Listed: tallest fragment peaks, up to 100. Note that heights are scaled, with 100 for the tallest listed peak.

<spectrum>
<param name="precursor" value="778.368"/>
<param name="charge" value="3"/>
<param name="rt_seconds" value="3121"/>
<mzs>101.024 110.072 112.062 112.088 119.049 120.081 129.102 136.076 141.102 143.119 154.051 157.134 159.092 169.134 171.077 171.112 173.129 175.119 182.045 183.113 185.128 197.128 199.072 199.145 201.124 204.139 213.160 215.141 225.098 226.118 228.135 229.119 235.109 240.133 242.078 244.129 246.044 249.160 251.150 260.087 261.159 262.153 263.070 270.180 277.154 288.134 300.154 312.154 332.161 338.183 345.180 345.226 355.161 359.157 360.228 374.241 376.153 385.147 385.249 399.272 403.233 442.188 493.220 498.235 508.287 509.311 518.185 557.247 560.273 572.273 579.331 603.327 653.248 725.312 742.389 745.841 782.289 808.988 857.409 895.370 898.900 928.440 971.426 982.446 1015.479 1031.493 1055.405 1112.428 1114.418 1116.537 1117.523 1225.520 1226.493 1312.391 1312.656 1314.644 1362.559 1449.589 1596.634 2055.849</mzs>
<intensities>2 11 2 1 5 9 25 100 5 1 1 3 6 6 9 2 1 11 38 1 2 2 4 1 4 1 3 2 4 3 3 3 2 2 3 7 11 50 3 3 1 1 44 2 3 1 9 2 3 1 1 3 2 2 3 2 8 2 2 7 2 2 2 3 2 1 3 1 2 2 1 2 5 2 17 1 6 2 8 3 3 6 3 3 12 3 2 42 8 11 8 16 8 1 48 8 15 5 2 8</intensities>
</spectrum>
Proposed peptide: DM(+15.99)IWTDDKPVTSADYAYGIR (prob. 0.99)
Calculated mass: 2332.0682 Da
Cleavages seen: 12 of 19
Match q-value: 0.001
Protein match: Oligopeptide ABC transporter substrate-bindingprotein (TPE_2092, S6A4N0)
Neutral mass: 2332.082 Da
Order not shown by the fragments: D1-M2, W4-K8, P9-V10, G18-I19
Ions assigned:
| m/z | ion |
|---|---|
| 112.088 | R-NH3 immonium |
| 136.076 | Y immonium |
| 159.092 | W immonium |
| 175.119 | y1 |
| 199.072 | b2-CH4SO |
| 263.070 | b2 |
| 312.154 | b3-CH4SO |
| 345.226 | y3 |
| 359.157 | int. DDK |
| 376.153 | b3 |
| 498.235 | b4-CH4SO |
| 508.287 | y4 |
| 518.185 | int. WTDD |
| 579.331 | y5 |
| 742.389 | y6 |
| 857.409 | y7 |
| 928.440 | y8 |
| 1015.479 | y9 |
| 1116.537 | y10 |
| 1312.656 | y12 |

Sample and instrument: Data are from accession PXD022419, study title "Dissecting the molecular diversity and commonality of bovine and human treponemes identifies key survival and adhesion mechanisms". Recorded for this sample: organism: Treponema pedis; material: cell pellet. The protein sample was treated with trypsin for digestion. Analysis was carried out on Q Exactive.